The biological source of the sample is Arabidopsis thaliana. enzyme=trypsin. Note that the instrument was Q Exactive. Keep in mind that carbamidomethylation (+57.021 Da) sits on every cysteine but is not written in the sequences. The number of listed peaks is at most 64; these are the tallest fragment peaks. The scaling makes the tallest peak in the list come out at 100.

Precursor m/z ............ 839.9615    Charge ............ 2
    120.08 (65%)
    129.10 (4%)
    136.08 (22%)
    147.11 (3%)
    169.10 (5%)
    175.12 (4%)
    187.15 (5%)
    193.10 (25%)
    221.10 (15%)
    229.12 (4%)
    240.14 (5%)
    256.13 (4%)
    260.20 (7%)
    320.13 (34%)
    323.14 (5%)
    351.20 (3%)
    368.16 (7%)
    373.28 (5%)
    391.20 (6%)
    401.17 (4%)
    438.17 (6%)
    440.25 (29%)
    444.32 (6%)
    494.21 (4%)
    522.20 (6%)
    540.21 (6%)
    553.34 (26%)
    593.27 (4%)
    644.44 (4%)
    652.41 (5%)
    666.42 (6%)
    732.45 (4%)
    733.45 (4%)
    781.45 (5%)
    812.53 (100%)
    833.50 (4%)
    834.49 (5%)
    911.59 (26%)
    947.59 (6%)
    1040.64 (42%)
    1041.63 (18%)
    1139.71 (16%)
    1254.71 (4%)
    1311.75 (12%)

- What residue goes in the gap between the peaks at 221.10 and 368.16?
  The two peaks differ by 147.06; this matches phenylalanine (F), residue mass 147.07.

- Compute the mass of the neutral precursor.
  Mass (neutral) 1677.908 Da, computed as (m/z − 1.00728) × 2.

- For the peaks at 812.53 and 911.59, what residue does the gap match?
  The spacing of 99.06 matches valine (V), whose residue mass is 99.07.

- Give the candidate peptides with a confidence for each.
  GYFGDVEVPASLAIIK
Confidence in the match: 0.99
Lower-ranked matches: -

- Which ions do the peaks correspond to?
  812.53 (y_8+); 120.08 (F immonium); 1040.64 (y_10+); 320.13 (FGD internal); 440.25 (PASLA internal); 911.59 (y_9+); 553.34 (PASLAI internal); 193.10 (a_2+); 136.08 (Y immonium); 1139.71 (y_11+); 221.10 (b_2+); 1311.75 (y_13+); 368.16 (b_3+); 260.20 (y_2+); 444.32 (y_4+); 540.21 (b_5+); 522.20 (b_5-H2O+); 373.28 (y_3+); 169.10 (PA internal); 256.13 (PAS internal); 644.44 (y_6+); 229.12 (VE internal); 129.10 (y_1-H2O+); 147.11 (y_1+)

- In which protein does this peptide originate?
  Gamma-glutamyl peptidase 3 (GGP3, Q9M0A5), residues 142 to 157; number of other genes with the same peptide: 1.

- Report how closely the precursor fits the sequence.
  +6.4 ppm, based on a calculated m/z of 839.9562.

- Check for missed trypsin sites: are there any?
  There are none.

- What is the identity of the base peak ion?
  The ion at m/z 812.53 is y_8+, corresponding to the last 8 residues (PASLAIIK), charge 1+.